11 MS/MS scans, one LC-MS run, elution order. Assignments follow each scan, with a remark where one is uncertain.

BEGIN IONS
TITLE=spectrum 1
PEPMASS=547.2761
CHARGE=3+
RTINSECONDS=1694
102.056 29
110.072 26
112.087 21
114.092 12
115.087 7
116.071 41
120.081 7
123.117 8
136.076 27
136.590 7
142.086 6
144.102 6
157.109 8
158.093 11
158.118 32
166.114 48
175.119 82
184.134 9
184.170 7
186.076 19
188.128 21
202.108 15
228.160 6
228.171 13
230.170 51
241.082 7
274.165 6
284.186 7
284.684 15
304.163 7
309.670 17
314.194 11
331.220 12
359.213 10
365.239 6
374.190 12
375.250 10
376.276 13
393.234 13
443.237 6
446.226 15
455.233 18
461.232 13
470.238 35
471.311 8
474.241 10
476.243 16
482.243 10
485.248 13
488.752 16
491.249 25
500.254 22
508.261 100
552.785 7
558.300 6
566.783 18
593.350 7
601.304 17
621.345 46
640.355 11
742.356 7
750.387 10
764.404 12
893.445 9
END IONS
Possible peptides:
#1 [TMT6plex]-YDIE[Methyl]EEGTERR: 50%
#2 [TMT6plex]-YDIEE[Methyl]EGTERR: 35%
Too few site-determining ions to place the modification firmly.
Taxon: Mus musculus
Interpreted peaks (first sequence):
| m/z | ion |
|---|---|
| 175.119 | y1 |
| 331.220 | y2 |
| 166.114 | y2²⁺ |
| 309.670 | y5²⁺ |
| 374.190 | y6²⁺ |
| 566.783 | y9²⁺ |
| 393.234 | b1 |
| 508.261 | b2 |
| 621.345 | b3 |
| 764.404 | b4 |
| 893.445 | b5 |
| 157.109 | y1-H2O |
| 158.093 | y1-NH3 |
| 314.194 | y2-NH3 |
| 443.237 | y3-NH3 |
| 601.304 | y5-NH3 |
| 365.239 | a1 |
| 593.350 | a3 |
| 102.056 | E immonium |
| 112.087 | R-NH3 immonium |
| 136.076 | Y immonium |
| 230.170 | tag ion |

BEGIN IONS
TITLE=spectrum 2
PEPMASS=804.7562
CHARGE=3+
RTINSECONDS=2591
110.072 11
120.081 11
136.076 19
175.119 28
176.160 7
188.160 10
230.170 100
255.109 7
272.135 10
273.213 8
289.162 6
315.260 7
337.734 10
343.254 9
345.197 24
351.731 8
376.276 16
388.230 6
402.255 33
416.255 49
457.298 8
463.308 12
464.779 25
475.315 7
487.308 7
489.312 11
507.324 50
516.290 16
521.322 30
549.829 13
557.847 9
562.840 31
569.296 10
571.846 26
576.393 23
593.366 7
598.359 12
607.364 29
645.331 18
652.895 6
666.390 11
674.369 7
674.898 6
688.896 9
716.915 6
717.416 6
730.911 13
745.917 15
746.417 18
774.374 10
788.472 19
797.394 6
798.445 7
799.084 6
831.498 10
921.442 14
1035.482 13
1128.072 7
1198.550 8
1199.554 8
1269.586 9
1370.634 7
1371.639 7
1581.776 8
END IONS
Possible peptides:
#1 [TMT6plex]-DK[TMT6plex]EPLTAYNFEEQVNR as its M+1 isotope: 90%
Taxon: Mus musculus
Interpreted peaks:
| m/z | ion |
|---|---|
| 175.119 | y1 |
| 289.162 | y2 |
| 388.230 | y3 |
| 516.290 | y4 |
| 645.331 | y5 |
| 774.374 | y6 |
| 921.442 | y7 |
| 1035.482 | y8 |
| 1198.550 | y9 |
| 1269.586 | y10 |
| 1370.634 | y11 |
| 345.197 | b1 |
| 351.731 | b2²⁺ |
| 831.498 | b3 |
| 416.255 | b3²⁺ |
| 464.779 | b4²⁺ |
| 521.322 | b5²⁺ |
| 571.846 | b6²⁺ |
| 607.364 | b7²⁺ |
| 688.896 | b8²⁺ |
| 745.917 | b9²⁺ |
| 272.135 | y2-NH3 |
| 562.840 | b6-H2O²⁺ |
| 598.359 | b7-H2O²⁺ |
| 487.308 | internal K[TMT6plex]E |
| 120.081 | F immonium |
| 136.076 | Y immonium |
| 230.170 | tag ion |
| 746.417 | b9²⁺ iso1 |
| 1199.554 | y9 iso1 |
| 1371.639 | y11 iso1 |

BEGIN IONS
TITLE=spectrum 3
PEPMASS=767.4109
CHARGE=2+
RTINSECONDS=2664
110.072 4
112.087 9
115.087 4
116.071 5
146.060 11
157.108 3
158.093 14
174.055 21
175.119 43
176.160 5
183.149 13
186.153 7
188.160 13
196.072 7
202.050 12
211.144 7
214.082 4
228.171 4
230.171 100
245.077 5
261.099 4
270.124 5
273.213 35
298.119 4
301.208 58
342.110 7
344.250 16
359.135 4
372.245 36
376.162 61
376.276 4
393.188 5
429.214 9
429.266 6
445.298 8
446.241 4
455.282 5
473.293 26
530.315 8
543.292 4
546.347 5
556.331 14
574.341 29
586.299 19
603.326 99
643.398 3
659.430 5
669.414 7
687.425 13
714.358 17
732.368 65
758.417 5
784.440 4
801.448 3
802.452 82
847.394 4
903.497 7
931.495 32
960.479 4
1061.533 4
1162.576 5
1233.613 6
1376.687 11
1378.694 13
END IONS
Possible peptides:
#1 [TMT6plex]-AATTLDEPIW[Dioxidation]R: 90%
Precursor mass error: +2.3 ppm | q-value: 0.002 | Taxon: Mus musculus
Interpreted peaks:
| m/z | ion |
|---|---|
| 175.119 | y1 |
| 393.188 | y2 |
| 603.326 | y4 |
| 732.368 | y5 |
| 847.394 | y6 |
| 960.479 | y7 |
| 1061.533 | y8 |
| 1162.576 | y9 |
| 1233.613 | y10 |
| 301.208 | b1 |
| 372.245 | b2 |
| 473.293 | b3 |
| 574.341 | b4 |
| 687.425 | b5 |
| 802.452 | b6 |
| 931.495 | b7 |
| 157.108 | y1-H2O |
| 158.093 | y1-NH3 |
| 376.162 | y2-NH3 |
| 586.299 | y4-NH3 |
| 714.358 | y5-H2O |
| 455.282 | b3-H2O |
| 556.331 | b4-H2O |
| 669.414 | b5-H2O |
| 784.440 | b6-H2O |
| 273.213 | a1 |
| 344.250 | a2 |
| 445.298 | a3 |
| 546.347 | a4 |
| 659.430 | a5 |
| 903.497 | a7 |
| 183.149 | internal PI-CO |
| 211.144 | internal PI |
| 245.077 | internal DE |
| 429.214 | internal PIW[Dioxidation] |
| 112.087 | R-NH3 immonium |
| 230.171 | tag ion |

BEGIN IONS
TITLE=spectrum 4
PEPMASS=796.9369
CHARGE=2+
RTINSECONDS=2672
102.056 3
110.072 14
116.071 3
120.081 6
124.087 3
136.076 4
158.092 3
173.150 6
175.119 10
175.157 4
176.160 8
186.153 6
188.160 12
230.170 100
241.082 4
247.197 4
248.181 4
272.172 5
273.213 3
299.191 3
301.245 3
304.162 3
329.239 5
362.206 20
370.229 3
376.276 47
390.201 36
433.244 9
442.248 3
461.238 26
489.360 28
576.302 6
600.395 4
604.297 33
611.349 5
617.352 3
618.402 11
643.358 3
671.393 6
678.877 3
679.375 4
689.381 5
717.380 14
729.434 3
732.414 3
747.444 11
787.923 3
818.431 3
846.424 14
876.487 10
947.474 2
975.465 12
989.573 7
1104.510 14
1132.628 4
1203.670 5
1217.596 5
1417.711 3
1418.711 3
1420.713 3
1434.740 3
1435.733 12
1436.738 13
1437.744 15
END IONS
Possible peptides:
#1 [TMT6plex]-C[Carbamidomethyl]AE[Methyl]LEEELK[TMT6plex]: 90%
Precursor mass error: +3.7 ppm | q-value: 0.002 | Taxon: Mus musculus
Interpreted peaks:
| m/z | ion |
|---|---|
| 376.276 | y1 |
| 489.360 | y2 |
| 618.402 | y3 |
| 747.444 | y4 |
| 876.487 | y5 |
| 989.573 | y6 |
| 1132.628 | y7 |
| 1203.670 | y8 |
| 390.201 | b1 |
| 461.238 | b2 |
| 604.297 | b3 |
| 717.380 | b4 |
| 846.424 | b5 |
| 975.465 | b6 |
| 1104.510 | b7 |
| 1217.596 | b8 |
| 600.395 | y3-H2O |
| 729.434 | y4-H2O |
| 362.206 | a1 |
| 433.244 | a2 |
| 576.302 | a3 |
| 689.381 | a4 |
| 818.431 | a5 |
| 947.474 | a6 |
| 787.923 | parent-H2O²⁺ |
| 102.056 | E immonium |
| 230.170 | tag ion |

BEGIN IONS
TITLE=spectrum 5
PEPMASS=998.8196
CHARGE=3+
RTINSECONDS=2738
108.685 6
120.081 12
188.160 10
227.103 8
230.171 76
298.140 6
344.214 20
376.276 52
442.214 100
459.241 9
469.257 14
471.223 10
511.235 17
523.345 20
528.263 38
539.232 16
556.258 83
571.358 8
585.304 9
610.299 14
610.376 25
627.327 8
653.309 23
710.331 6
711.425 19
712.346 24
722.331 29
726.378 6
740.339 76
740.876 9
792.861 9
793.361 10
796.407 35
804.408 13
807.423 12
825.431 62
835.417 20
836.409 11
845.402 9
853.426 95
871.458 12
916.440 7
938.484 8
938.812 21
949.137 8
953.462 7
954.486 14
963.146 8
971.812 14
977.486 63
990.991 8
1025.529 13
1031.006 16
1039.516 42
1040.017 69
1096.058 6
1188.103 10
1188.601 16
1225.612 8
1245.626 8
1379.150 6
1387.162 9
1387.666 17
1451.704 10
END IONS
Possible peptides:
#1 [TMT6plex]-D[Dehydrated]DNPSLPPFERPEAEAM[Oxidation]C[Carbamidomethyl]TSFK[TMT6plex]: 45%
#2 [TMT6plex]-DD[Dehydrated]NPSLPPFERPEAEAM[Oxidation]C[Carbamidomethyl]TSFK[TMT6plex]: 45%
Too few site-determining ions to place the modification firmly.
Taxon: Mus musculus
Interpreted peaks (first sequence):
| m/z | ion |
|---|---|
| 376.276 | y1 |
| 523.345 | y2 |
| 610.376 | y3 |
| 711.425 | y4 |
| 871.458 | y5 |
| 836.409 | y12²⁺ |
| 442.214 | b2 |
| 556.258 | b3 |
| 653.309 | b4 |
| 740.339 | b5 |
| 853.426 | b6 |
| 953.462 | b15²⁺ |
| 954.486 | y6-CH4SO |
| 1025.529 | y7-CH4SO |
| 1225.612 | y9-CH4SO |
| 1451.704 | y11-CH4SO |
| 804.408 | y12-CH4SO²⁺ |
| 539.232 | b3-NH3 |
| 722.331 | b5-H2O |
| 835.417 | b6-H2O |
| 528.263 | a3 |
| 712.346 | a5 |
| 825.431 | a6 |
| 977.486 | parent-CH4SO³⁺ |
| 227.103 | internal PE |
| 298.140 | internal PEA |
| 471.223 | internal PPFE |
| 627.327 | internal PPFER |
| 120.081 | F immonium |
| 230.171 | tag ion |

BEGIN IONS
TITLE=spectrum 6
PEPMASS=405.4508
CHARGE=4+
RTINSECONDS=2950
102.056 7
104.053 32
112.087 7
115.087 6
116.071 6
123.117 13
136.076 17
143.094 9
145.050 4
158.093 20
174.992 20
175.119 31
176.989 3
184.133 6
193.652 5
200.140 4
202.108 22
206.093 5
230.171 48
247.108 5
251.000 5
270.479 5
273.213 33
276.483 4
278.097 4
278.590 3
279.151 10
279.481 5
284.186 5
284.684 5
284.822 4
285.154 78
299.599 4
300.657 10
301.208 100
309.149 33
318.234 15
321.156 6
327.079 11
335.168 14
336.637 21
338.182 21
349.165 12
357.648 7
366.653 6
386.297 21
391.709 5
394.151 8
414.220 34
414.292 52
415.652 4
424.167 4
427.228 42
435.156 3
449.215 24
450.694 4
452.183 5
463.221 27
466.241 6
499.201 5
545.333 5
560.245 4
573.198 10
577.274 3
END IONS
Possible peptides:
#1 [TMT6plex]-AIMNLDVEQYR + a calcium ion in place of two protons (+37.947 Da) (site open): 90%
Taxon: Mus musculus
Interpreted peaks:
| m/z | ion |
|---|---|
| 175.119 | y1 |
| 338.182 | y2 |
| 466.241 | y3 |
| 366.653 | y5²⁺ |
| 424.167 | y6²⁺ |
| 301.208 | b1 |
| 414.292 | b2 |
| 545.333 | b3 |
| 158.093 | y1-NH3 |
| 321.156 | y2-NH3 |
| 449.215 | y3-NH3 |
| 357.648 | y5-H2O²⁺ |
| 415.652 | y6-NH3²⁺ |
| 273.213 | a1 |
| 386.297 | a2 |
| 104.053 | M immonium |
| 112.087 | R-NH3 immonium |
| 136.076 | Y immonium |
| 230.171 | tag ion |

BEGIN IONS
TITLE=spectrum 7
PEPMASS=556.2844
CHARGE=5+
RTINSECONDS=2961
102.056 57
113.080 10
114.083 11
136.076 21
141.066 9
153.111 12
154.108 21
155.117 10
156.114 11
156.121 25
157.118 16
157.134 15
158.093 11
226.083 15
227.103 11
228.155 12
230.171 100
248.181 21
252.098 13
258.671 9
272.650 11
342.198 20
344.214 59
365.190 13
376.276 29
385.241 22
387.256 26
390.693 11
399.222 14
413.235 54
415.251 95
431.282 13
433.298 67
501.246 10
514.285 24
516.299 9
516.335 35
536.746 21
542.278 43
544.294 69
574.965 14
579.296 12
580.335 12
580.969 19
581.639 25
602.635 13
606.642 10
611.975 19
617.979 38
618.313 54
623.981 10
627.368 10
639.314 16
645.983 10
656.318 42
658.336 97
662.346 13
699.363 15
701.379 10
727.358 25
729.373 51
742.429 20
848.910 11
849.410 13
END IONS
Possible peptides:
#1 [TMT6plex]-NAENAIEALK[TMT6plex]EYEPEM[Oxidation]GK[TMT6plex], carrying a calcium ion in place of two protons (+37.947 Da) at an undetermined site: 90%
Interpreted peaks:
| m/z | ion |
|---|---|
| 376.276 | y1 |
| 433.298 | y2 |
| 580.335 | y3 |
| 579.296 | y10³⁺ |
| 645.983 | y12³⁺ |
| 344.214 | b1 |
| 415.251 | b2 |
| 544.294 | b3 |
| 658.336 | b4 |
| 729.373 | b5 |
| 516.335 | y3-CH4SO |
| 742.429 | y5-CH4SO |
| 387.256 | a2 |
| 516.299 | a3 |
| 701.379 | a5 |
| 102.056 | E immonium |
| 136.076 | Y immonium |
| 230.171 | tag ion |

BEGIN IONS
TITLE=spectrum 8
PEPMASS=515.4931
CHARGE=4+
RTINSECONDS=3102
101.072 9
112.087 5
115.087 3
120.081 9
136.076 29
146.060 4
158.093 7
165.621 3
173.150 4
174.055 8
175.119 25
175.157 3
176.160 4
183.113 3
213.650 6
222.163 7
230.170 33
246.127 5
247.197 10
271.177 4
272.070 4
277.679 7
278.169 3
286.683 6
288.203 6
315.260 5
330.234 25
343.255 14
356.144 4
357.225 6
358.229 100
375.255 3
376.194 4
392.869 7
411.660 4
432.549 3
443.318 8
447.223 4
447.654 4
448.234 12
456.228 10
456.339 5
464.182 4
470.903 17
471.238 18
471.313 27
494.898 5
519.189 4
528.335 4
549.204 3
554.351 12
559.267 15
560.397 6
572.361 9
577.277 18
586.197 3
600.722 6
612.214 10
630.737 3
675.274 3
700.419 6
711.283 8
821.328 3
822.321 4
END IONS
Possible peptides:
#1 [TMT6plex]-QITQVYGFYDEC[Carbamidomethyl]LR and a calcium ion in place of two protons (+37.947 Da), position not fixed by the fragments: 90%
Interpreted peaks:
| m/z | ion |
|---|---|
| 175.119 | y1 |
| 288.203 | y2 |
| 448.234 | y3 |
| 577.277 | y4 |
| 549.204 | y8²⁺ |
| 630.737 | y9²⁺ |
| 358.229 | b1 |
| 471.313 | b2 |
| 572.361 | b3 |
| 700.419 | b4 |
| 158.093 | y1-NH3 |
| 271.177 | y2-NH3 |
| 559.267 | y4-H2O |
| 554.351 | b3-H2O |
| 330.234 | a1 |
| 443.318 | a2 |
| 101.072 | Q immonium |
| 112.087 | R-NH3 immonium |
| 120.081 | F immonium |
| 136.076 | Y immonium |
| 230.170 | tag ion |

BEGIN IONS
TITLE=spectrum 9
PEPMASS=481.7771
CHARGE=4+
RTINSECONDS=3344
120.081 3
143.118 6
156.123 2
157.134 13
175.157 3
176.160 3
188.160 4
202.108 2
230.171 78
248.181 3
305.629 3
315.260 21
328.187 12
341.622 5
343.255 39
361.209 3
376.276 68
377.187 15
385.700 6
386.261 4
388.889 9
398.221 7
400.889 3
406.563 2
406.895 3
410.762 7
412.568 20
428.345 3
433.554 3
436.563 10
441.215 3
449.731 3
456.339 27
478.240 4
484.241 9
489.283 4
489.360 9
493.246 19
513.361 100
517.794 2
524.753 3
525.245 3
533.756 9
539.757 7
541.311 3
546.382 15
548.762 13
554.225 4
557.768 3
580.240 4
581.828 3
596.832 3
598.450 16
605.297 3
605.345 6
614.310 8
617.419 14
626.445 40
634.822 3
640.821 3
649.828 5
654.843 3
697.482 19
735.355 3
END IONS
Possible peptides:
#1 [TMT6plex]-ILGLAIESQDAGIK[TMT6plex] plus a calcium ion in place of two protons (+37.947 Da), site not determined: 90%
Taxon: Mus musculus
Interpreted peaks:
| m/z | ion |
|---|---|
| 376.276 | y1 |
| 489.360 | y2 |
| 546.382 | y3 |
| 617.419 | y4 |
| 385.700 | y5²⁺ |
| 449.731 | y6²⁺ |
| 493.246 | y7²⁺ |
| 557.768 | y8²⁺ |
| 614.310 | y9²⁺ |
| 649.828 | y10²⁺ |
| 343.255 | b1 |
| 456.339 | b2 |
| 513.361 | b3 |
| 626.445 | b4 |
| 697.482 | b5 |
| 377.187 | y5-NH3²⁺ |
| 441.215 | y6-NH3²⁺ |
| 484.241 | y7-H2O²⁺ |
| 548.762 | y8-H2O²⁺ |
| 640.821 | y10-H2O²⁺ |
| 315.260 | a1 |
| 428.345 | a2 |
| 598.450 | a4 |
| 230.171 | tag ion |

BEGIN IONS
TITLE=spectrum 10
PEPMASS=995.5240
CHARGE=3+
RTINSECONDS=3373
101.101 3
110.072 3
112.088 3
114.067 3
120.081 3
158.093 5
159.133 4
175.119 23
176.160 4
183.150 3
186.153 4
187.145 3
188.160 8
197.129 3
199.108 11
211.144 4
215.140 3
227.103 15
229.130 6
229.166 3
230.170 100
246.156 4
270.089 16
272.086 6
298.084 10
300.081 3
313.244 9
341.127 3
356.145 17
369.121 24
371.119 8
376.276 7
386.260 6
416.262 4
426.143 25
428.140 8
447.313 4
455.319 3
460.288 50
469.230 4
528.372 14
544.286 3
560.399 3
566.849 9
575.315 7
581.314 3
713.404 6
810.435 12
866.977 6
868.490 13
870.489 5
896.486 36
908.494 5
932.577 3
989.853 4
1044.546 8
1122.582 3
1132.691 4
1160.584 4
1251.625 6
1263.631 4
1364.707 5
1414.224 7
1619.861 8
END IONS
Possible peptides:
#1 [TMT6plex]-YLVLIAE[Methyl]SC[Carbamidomethyl]GNRELLC[Carbamidomethyl]GLSDRFR: 25%
Interpreted peaks:
| m/z | ion |
|---|---|
| 175.119 | y1 |
| 1132.691 | b8 |
| 1619.861 | b12 |
| 810.435 | b12²⁺ |
| 158.093 | y1-NH3 |
| 575.315 | y4-H2O |
| 989.853 | parent-NH3³⁺ |
| 112.088 | R-NH3 immonium |
| 120.081 | F immonium |
| 230.170 | tag ion |

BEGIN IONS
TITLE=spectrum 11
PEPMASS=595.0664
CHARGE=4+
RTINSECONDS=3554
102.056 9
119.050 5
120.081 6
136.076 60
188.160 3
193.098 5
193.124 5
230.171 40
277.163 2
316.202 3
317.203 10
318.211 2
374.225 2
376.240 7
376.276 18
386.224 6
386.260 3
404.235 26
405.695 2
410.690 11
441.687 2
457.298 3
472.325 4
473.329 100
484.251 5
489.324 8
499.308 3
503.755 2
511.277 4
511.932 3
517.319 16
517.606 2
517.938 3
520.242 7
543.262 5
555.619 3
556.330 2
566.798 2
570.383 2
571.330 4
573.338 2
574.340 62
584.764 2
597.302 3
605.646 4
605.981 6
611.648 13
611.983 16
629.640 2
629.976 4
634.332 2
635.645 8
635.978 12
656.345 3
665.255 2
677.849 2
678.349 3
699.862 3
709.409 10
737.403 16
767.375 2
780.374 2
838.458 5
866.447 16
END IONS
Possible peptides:
#1 [TMT6plex]-SSLGYEITFSLLNPDPK[TMT6plex] and a calcium ion in place of two protons (+37.947 Da), position not fixed by the fragments: 90%
Taxon: Mus musculus
Interpreted peaks:
| m/z | ion |
|---|---|
| 376.276 | y1 |
| 473.329 | y2 |
| 699.862 | y10²⁺ |
| 317.203 | b1 |
| 404.235 | b2 |
| 517.319 | b3 |
| 574.340 | b4 |
| 737.403 | b5 |
| 866.447 | b6 |
| 410.690 | y5-NH3²⁺ |
| 566.798 | y8-H2O²⁺ |
| 386.224 | b2-H2O |
| 499.308 | b3-H2O |
| 556.330 | b4-H2O |
| 376.240 | a2 |
| 489.324 | a3 |
| 709.409 | a5 |
| 102.056 | E immonium |
| 120.081 | F immonium |
| 136.076 | Y immonium |
| 230.171 | tag ion |

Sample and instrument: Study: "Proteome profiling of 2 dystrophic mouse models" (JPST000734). Species sampled: Mus musculus. Recorded for this sample: strain: C57BL/6 background; material: tibialis anterior muscle; health: mixed: healthy and Duchenne muscular dystrophy models; multiplexed genotypes: wild type, mdx, mdx52 (3 mice each); fraction: IEF fraction 41. Digested with trypsin. Setup: Q Exactive, HCD.